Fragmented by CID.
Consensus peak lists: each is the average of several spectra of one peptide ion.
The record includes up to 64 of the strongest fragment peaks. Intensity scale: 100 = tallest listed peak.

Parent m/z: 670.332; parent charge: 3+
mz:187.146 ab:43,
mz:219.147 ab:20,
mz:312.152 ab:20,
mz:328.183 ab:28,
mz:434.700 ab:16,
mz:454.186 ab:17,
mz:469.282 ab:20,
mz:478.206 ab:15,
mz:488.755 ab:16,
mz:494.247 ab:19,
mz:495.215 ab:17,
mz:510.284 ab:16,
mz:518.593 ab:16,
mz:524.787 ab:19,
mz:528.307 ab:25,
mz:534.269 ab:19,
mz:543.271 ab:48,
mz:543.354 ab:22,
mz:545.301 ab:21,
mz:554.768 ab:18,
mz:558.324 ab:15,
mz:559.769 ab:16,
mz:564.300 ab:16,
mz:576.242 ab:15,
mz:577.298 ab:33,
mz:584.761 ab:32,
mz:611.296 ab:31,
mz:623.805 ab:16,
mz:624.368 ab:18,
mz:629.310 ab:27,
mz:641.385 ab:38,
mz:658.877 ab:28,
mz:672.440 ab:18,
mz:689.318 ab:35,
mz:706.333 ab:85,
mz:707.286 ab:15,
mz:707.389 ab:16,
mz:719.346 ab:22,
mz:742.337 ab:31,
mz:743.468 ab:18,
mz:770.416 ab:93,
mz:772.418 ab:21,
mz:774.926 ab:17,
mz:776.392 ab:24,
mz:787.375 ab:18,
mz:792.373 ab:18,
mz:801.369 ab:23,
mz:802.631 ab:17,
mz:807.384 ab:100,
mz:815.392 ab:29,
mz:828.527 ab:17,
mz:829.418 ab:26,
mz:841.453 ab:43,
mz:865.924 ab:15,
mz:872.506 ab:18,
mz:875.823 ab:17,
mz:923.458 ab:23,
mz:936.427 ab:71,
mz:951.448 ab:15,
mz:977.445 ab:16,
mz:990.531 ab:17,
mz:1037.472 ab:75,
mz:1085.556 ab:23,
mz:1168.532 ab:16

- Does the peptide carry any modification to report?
  Nope.

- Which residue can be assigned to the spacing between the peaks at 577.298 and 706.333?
  gap=129.035; residue=glutamate (E); residue mass=129.043

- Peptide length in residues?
  It has 18 residues.

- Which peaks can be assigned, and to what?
  y5+ 577.30; y6+ +E 706.33; y7+ +T 807.38; y8+ +E 936.43; y9+ +T 1037.47; y10+ +M 1168.53; y10++ 584.76; b5+ 528.31; b6+ +L 641.39; b7+ +E 770.42; b8+ +A 841.45; y6-NH3+ 689.32; y10-NH3++ 576.24; y11-H2O++ 611.30; b5-H2O+ 510.28; int(VVE) 328.18

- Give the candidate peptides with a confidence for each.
  LVVESLEAMTETEALDMK
Assignment confidence: very strong, 99%